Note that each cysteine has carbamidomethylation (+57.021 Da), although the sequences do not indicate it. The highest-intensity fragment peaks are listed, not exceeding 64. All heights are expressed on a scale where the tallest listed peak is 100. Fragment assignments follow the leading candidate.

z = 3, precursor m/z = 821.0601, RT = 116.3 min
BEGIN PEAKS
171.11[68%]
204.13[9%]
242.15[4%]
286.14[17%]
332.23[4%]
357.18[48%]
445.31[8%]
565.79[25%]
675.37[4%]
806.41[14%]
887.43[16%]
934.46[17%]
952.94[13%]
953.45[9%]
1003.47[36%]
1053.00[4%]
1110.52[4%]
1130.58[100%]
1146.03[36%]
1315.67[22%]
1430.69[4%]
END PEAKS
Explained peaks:
204.13	y2
332.23	y3
445.31	y4
675.37	y6
806.41	y7
934.46	y8
1130.58	y10
565.79	y10++
1315.67	y12
1430.69	y13
887.43	y16++
952.94	y17++
1003.47	y18++
1053.00	y19++
1110.52	y20++
1146.03	y21++
171.11	b2
242.15	b3
357.18	b4
286.14	int(VAD)
Top candidate: AVADVTMTNQDGQPVQMDDLKGK - almost certain
Formula: C101H169N29O38S2; Theoretical neutral mass: 2460.1625 Da; Precursor mass error: -1.6 ppm; Intensity explained: 98%; Bonds covered: 15 of 22; Protein match: Electron transport protein SCO1/SenC (PP_0111, Q88RL8); Location: 51-73; Organism: Pseudomonas putida; Order not shown by the fragments: A1-V2, T8-Q10, G12-Q13, P14-V15, G22-K23

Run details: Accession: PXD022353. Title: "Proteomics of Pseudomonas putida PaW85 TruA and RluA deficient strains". Sample source (organism): Pseudomonas putida KT2440. Conditions of this sample: strain: PaW85 (KT2440 isogenic); material: whole cells; genotype: rluA deletion; medium: M9 glucose + casamino acids; time: mid-log phase. The sample was digested using trypsin. Run on LTQ Orbitrap XL.